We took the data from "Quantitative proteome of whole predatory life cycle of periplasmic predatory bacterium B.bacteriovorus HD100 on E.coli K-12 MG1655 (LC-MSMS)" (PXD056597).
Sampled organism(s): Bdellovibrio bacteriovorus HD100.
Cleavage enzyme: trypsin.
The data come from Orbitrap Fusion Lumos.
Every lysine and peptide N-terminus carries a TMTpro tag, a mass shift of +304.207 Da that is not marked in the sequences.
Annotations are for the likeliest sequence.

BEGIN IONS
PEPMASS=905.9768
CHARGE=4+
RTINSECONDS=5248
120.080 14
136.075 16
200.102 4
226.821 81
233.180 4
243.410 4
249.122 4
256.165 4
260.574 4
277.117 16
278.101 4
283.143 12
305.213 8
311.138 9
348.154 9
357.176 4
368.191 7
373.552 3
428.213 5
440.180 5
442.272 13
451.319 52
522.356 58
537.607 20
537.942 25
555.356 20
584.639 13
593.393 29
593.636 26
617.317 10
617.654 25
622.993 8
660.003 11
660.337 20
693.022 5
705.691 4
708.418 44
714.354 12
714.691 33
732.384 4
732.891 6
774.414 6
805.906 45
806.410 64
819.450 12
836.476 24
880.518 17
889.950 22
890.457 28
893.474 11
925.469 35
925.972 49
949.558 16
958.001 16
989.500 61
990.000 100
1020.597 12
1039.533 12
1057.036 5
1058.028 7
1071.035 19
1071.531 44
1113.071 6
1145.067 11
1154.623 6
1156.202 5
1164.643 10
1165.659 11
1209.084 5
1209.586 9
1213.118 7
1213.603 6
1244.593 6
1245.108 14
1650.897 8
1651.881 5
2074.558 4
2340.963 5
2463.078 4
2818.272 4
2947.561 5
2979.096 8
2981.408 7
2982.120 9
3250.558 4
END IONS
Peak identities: F immonium (120.08), Y immonium (136.08), int(AQ) (200.10), int(FE-CO) (249.12), int(AIA) (256.17), int(FE) (277.12), int(YF-CO) (283.14), intact tag (305.21), int(YF) (311.14), int(FEA) (348.15), int(LQD) (357.18), int(PAAQ) (368.19), int(ALQD) (428.21), int(YFE) (440.18), b1 (442.27), y1 (451.32), y2 (522.36), b11+++ (537.61), b11+++ isotope (537.94), b2 (555.36), y3 (593.39), b13+++ (593.64), b14+++ (617.32), b15+++ (660.00), b15+++ isotope (660.34), y4 (708.42), b16+++ (714.35), b10++ (732.38), b10++ isotope (732.89), b11++ (805.91), b11++ isotope (806.41), y5-NH3 (819.45), y5 (836.48), b5 (880.52), b13++ (889.95), b13++ isotope (890.46), b14++ (925.47), b14++ isotope (925.97), y6 (949.56), b15++ (989.50), b15++ isotope (990.00), y7 (1020.60), b16++ (1071.04), b16++ isotope (1071.53), b7 (1164.64), b18++ (1209.08), b18++ isotope (1209.59), b19++ (1244.59)
Rank 1: HLPLDFHPMAM[Oxidation]PAAQYFEAIALQDAAK (prob. 90%); or HLPLDFHPM[Oxidation]AMPAAQYFEAIALQDAAK (prob. 10%)
These differ only in where the modification sits.
Precursor mass error: -1.0 ppm | Cleavages seen: 19 of 26 | From protein: Disulfide interchange protein (Bd0789, Q6MPQ8) | Residues: 138-164 | Measured neutral mass: 3619.878 Da | Order not shown by the fragments: P3-D5, F6-H7, P8-A10, P12-A13, F17-E18